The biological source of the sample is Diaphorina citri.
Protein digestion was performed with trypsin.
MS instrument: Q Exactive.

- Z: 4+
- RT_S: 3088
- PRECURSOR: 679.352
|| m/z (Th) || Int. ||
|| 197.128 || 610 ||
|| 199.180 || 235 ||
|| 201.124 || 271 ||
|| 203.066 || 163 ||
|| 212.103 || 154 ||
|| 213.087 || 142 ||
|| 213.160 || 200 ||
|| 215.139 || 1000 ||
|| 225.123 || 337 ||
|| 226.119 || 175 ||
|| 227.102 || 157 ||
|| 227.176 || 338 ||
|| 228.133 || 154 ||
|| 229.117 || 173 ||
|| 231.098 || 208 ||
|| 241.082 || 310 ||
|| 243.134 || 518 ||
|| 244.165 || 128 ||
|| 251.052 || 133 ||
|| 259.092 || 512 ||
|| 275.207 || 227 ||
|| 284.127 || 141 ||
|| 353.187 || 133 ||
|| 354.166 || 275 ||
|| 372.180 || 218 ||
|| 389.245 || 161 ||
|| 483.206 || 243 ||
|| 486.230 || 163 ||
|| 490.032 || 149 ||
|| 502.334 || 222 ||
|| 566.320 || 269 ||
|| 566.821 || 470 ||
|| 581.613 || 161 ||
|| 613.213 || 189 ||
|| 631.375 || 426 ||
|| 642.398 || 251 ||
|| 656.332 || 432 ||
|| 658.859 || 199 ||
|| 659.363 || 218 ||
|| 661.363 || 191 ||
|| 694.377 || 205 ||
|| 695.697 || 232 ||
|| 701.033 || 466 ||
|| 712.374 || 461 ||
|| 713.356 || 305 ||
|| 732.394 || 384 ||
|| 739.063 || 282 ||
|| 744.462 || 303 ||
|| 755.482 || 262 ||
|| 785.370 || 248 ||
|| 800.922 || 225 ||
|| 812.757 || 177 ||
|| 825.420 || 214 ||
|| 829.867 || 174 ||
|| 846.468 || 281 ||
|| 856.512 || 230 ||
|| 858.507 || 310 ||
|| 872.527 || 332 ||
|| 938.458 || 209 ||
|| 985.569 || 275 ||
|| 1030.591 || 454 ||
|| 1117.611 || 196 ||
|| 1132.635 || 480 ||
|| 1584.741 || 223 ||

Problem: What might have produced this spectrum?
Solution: ELEELGERLEEAGGATSAQIELNKK
Estimated confidence: secure, 99%

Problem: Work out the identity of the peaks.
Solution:
ion	m/z
y2	275.21
y3	389.25
y4	502.33
y5	631.38
y6	744.46
y7	872.53
y9	1030.59
y10^2	566.32
y13^2	658.86
y14^2	694.38
y20^3	701.03
b2	243.13
b3	372.18
b2-H2O	225.12
b3-H2O	354.17
b4-H2O	483.21
b8-H2O	938.46
a2	215.14
y13^2 isotope	659.36

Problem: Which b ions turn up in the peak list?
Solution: b2 and b3.

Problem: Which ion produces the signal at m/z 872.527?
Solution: The ion y7 accounts for m/z 872.527: the last 7 residues (QIELNKK), charge 1+.

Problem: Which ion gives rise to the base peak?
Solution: The signal at m/z 215.139 is annotated a2: the first 2 residues (EL), charge 1+, minus CO.

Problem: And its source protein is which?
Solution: Myosin heavy chain, muscle-like (LOC103520899, A0A3Q0JGS7), residues 102 to 126 (not unique: other genes encoding it, 2).